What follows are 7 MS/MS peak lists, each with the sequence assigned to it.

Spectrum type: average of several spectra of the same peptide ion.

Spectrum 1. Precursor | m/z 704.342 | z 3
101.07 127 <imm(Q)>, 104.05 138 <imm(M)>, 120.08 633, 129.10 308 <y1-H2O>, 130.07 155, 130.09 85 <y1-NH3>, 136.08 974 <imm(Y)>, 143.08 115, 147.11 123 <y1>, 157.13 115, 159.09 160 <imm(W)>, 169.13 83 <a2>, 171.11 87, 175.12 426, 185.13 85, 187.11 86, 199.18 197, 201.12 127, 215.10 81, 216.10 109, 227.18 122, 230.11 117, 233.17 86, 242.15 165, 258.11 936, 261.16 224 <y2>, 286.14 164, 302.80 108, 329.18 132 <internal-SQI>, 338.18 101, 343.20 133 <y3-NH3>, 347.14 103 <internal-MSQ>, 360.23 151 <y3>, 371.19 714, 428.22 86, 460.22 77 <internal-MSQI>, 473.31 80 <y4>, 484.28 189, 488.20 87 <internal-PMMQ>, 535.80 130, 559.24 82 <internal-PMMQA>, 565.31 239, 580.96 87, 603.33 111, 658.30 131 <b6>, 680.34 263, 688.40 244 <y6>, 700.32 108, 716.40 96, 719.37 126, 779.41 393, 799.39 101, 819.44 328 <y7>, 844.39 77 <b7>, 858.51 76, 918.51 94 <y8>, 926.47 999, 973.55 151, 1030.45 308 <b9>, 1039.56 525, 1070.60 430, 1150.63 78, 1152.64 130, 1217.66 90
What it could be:
1) VPMMQAWADYVMSQIVNK | secure, 99%

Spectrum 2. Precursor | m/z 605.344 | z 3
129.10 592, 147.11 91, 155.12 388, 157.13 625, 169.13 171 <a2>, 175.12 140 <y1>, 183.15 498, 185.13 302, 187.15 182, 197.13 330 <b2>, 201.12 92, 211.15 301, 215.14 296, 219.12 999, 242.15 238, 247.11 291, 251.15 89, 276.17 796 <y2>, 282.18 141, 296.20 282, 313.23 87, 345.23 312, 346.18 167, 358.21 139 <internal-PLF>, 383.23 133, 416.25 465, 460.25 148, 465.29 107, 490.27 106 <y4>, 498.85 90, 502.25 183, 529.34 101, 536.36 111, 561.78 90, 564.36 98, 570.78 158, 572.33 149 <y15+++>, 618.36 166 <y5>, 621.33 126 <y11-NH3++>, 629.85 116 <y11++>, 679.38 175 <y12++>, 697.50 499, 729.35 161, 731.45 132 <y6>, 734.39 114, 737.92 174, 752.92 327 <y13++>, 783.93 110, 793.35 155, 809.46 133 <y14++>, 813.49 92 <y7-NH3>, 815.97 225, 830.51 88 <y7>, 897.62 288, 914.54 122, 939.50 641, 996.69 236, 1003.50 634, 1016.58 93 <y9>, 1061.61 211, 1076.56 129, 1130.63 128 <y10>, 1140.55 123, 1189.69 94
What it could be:
1) VPLFVQNGEVIKVDTR | secure, 99%

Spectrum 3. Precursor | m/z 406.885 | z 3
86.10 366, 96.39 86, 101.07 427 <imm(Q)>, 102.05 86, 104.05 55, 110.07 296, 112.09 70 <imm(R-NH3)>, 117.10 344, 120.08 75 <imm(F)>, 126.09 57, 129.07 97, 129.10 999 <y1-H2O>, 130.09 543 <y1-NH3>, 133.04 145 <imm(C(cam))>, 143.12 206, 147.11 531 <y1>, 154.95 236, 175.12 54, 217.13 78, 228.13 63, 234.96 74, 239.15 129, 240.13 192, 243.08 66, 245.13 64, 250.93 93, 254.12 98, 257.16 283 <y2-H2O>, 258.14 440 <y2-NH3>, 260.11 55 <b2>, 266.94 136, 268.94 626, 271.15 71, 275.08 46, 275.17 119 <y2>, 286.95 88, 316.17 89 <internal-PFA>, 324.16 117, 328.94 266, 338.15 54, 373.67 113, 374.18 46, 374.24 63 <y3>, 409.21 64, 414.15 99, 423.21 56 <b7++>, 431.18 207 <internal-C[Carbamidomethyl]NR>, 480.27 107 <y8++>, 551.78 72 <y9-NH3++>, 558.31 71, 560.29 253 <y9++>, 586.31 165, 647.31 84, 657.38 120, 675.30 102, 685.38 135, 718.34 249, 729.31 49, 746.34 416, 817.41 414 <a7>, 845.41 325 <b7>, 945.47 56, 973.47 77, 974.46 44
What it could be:
1) VC[Carbamidomethyl]NRPFAVQK | secure, 99%

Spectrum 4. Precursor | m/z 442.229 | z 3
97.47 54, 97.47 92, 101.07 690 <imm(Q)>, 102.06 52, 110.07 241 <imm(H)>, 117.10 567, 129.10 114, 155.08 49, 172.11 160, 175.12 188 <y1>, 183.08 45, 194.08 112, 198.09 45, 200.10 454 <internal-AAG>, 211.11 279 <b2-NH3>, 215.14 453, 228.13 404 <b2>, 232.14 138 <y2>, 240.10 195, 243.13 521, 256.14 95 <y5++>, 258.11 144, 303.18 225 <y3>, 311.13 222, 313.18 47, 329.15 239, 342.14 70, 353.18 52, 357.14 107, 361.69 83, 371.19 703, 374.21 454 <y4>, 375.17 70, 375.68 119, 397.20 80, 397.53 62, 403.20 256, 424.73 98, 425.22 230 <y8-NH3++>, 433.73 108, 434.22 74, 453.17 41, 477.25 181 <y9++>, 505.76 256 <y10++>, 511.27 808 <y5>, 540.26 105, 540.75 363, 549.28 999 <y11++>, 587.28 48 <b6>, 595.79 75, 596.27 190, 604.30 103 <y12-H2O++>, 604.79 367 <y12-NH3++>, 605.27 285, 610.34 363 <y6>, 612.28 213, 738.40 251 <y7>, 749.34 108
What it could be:
1) VQSGSQQVHAAGR | secure, 99%

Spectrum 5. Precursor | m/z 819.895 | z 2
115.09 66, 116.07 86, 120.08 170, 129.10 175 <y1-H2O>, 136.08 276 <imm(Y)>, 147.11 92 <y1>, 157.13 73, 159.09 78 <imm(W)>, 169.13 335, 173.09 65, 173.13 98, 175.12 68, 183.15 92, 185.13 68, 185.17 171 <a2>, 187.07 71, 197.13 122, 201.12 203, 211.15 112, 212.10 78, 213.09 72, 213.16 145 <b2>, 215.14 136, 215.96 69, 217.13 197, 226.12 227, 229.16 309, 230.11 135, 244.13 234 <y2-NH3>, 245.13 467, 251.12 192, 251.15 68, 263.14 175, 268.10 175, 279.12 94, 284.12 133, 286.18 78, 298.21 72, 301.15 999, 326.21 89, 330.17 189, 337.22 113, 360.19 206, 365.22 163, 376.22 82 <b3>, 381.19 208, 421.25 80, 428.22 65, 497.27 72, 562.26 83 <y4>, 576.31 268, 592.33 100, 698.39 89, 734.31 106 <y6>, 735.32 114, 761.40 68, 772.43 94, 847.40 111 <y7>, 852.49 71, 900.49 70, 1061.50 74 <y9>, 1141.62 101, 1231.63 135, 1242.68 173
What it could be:
1) VLYAMN[Deamidated]VLGN[Deamidated]DWNK | probable, 95%
2) VLYAMN[Deamidated]VLGNDWN[Deamidated]K | outside chance, 5%

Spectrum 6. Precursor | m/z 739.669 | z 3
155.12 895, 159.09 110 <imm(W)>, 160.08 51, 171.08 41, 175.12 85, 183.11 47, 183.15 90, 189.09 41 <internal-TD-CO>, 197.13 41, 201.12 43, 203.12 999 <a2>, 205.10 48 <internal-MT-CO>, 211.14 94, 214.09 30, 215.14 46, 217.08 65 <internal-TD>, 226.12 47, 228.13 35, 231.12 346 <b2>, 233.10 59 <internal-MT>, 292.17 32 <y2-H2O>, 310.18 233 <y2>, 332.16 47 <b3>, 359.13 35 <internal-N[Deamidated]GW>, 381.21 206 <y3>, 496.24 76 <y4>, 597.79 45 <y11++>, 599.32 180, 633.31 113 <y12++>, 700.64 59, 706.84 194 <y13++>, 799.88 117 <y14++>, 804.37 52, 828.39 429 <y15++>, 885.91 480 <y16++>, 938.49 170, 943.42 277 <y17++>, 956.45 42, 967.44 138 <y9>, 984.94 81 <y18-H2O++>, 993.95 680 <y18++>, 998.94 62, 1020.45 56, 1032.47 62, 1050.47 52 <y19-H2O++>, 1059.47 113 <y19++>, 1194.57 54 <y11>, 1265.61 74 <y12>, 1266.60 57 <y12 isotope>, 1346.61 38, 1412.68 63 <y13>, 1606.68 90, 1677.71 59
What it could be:
1) VMTDN[Deamidated]GWFAARPSGTEDAYK | secure, 99%

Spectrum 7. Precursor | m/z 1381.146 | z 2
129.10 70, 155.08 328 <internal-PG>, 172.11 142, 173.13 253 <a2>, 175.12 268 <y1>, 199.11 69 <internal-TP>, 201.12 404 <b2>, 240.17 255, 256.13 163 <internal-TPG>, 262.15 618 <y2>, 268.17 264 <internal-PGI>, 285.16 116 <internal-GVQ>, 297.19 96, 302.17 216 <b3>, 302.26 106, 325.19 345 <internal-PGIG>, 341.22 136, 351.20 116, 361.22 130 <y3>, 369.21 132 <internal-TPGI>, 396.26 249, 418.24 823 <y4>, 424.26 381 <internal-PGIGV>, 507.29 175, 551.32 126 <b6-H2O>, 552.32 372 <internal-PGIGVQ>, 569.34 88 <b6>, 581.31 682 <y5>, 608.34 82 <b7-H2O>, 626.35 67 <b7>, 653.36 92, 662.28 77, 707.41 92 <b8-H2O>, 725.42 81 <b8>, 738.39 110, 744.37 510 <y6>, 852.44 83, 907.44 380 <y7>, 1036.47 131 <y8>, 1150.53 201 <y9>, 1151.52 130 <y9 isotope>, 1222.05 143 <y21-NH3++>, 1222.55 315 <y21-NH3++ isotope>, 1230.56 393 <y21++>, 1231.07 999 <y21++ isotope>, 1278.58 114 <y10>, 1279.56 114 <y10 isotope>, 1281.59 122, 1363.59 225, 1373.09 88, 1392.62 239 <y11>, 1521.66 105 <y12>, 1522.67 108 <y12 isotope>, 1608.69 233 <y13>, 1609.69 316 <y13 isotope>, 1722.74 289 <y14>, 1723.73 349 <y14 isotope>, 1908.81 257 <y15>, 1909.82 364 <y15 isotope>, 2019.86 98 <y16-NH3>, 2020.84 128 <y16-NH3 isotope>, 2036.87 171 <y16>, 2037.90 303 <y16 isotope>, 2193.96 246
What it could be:
1) TVTPGIGVQWNSENQNEYYYGVSR | secure, 99%

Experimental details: The sample material stems from Escherichia coli. The data were collected using HCD fragmentation.